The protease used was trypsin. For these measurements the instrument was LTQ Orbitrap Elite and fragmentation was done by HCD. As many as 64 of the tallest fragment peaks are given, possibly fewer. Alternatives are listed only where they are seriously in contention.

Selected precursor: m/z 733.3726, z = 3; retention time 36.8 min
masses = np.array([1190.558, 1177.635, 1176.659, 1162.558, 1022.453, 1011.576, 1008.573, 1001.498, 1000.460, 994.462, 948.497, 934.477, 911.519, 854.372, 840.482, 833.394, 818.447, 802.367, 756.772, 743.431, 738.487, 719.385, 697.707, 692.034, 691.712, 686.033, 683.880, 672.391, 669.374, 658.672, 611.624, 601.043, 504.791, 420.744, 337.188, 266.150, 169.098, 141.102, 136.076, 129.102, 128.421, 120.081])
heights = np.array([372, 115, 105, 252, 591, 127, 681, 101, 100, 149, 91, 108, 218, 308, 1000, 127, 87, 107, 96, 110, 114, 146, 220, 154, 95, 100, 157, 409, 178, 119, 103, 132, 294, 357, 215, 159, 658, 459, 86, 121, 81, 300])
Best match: not identified